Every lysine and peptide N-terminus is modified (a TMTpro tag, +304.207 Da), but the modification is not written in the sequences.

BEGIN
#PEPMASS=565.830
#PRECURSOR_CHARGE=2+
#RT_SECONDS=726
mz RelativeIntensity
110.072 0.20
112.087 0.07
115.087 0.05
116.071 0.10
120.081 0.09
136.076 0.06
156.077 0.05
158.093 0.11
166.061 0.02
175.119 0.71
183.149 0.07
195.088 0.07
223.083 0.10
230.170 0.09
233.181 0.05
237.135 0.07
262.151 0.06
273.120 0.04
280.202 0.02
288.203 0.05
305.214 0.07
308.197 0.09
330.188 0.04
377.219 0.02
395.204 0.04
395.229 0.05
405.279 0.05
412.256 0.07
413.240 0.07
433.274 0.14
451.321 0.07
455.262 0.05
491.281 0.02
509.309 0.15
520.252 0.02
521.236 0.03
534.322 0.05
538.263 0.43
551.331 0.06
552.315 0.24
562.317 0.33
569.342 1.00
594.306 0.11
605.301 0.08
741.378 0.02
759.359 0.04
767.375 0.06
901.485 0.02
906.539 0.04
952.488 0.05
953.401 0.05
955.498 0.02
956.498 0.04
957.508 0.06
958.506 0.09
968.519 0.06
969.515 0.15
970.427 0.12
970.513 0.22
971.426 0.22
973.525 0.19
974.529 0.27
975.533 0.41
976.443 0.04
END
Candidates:
1. QEPPISR | 90%
Modifications: only the fixed ones
Molecular formula: C43[13C]7H84N12[15N]2O15
Protein match: Alsin (Als2, Q920R0)
Location: 1020-1026
Neutral mass: 1129.645 Da
Order taken from the database: P3-I5
Assigned peaks: 569.34: y5+; 175.12: y1+; 562.32: b2+; 552.32: y5-NH3+; 433.27: b1+; 158.09: y1-NH3+; 308.20: internal-PPI; 305.21: whole tag; 112.09: immonium R-NH3; 262.15: y2+; 551.33: y5-H2O+; 405.28: a1+; 395.23: internal-PPIS; 455.26: y4-NH3+; 534.32: a2+

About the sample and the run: Organism(s): Mus musculus. The study examines how protein solubility changes in mouse liver with age, profiling soluble and insoluble (insolubilome) protein fractions. Liver tissue fractions from mice of different ages were TMT 18-plex labelled, pooled and fractionated, so each run holds all conditions. Protease for the digest: trypsin. Acquired on Orbitrap Exploris 480 with HCD.